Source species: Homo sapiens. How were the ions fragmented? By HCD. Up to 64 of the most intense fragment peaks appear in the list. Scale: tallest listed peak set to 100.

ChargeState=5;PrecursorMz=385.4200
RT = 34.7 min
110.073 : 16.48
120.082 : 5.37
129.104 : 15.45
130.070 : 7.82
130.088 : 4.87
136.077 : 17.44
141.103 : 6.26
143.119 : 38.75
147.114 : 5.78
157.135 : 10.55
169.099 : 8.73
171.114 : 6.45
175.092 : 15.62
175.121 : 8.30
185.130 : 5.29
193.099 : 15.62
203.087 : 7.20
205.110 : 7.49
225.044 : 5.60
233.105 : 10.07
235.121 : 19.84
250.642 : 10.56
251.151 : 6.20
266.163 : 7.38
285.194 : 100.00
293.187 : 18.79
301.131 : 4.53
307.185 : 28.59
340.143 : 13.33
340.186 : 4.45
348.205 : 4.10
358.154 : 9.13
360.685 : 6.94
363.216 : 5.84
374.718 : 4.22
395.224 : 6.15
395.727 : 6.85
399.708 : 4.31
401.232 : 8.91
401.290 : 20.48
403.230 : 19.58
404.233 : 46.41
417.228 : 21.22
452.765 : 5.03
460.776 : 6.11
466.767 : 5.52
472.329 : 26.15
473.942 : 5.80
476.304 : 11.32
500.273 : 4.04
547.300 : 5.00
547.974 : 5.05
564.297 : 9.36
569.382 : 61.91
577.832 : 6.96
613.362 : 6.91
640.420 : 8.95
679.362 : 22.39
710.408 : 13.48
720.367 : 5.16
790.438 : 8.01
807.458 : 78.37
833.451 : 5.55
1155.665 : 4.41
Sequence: LAVGYHKPHIPFRYPK (90%)
Molecular formula: C94H139N25O19 | Calculated monoisotopic mass: 1922.0679 Da | Error: -2.2 ppm | Intensity explained: 36% | From protein: Iduronate 2-sulfatase (IDS, P22304) | Location: 221-236 | Organism: Homo sapiens
Annotation: H immonium = 110.073; F immonium = 120.082; y(1)-H2O = 129.104; y(1)-NH3 = 130.088; Y immonium = 136.077; y(1) = 147.114; a(2) = 157.135; b(2) = 185.130; int(PHI) = 348.205; int(GYH) = 358.154; int(HKP) = 363.216; int(PFR) = 401.232; y(6)²⁺ = 404.233; int(RYP) = 417.228; y(7)²⁺ = 460.776; y(11)³⁺ = 473.942; int(KPHI) = 476.304; y(13)³⁺ = 547.300; int(PFRY) = 564.297; y(9)²⁺ = 577.832; y(5) = 710.408; y(6)-NH3 = 790.438; y(6) = 807.458